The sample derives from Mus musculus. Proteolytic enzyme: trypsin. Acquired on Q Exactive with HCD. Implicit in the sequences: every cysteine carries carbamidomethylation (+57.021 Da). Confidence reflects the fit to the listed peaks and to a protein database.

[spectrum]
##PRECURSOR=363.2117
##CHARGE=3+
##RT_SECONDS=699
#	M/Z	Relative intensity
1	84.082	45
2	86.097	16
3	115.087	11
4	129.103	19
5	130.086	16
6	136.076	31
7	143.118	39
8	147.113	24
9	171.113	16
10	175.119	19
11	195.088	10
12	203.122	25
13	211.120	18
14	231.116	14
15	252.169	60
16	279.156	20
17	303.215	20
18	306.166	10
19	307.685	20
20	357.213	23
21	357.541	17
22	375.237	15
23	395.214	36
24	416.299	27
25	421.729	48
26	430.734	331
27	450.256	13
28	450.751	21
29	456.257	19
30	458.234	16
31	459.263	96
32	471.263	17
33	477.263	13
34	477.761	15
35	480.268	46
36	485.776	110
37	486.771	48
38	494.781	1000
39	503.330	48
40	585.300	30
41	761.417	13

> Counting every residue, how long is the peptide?
It contains 9 residues.

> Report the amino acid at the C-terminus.
K, lysine.

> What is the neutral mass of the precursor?
From (m/z − 1.00728) × 3 we get 1086.613 Da.

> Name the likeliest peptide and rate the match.
  VAREESLRK (very strong)

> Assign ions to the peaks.
imm K-17 at 84.08 | imm L/I at 86.10 | y1-18 at 129.10 | y1-17 at 130.09 | a2 at 143.12 | y1 at 147.11 | b2 at 171.11 | y4(2+) at 252.17 | y2 at 303.22 | y5-18(2+) at 307.69 | precursor-18(3+) at 357.21 | precursor-17(3+) at 357.54 | y3 at 416.30 | y7-18(2+) at 450.26 | y7-17(2+) at 450.75 | b4 at 456.26 | y7(2+) at 459.26 | b8(2+) at 471.26 | y8-18(2+) at 485.78 | y8(2+) at 494.78 | y4 at 503.33 | b5 at 585.30 | y6 at 761.42

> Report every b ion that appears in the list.
b2, b4, b5 and b8.

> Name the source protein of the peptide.
Mitochondrial dicarboxylate carrier (Slc25a10, Q9QZD8), residues 150 to 158.

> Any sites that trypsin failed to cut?
Number missed: 2, directly after R3 and R8.

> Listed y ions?
y1, y2, y3, y4, y6, y7 and y8.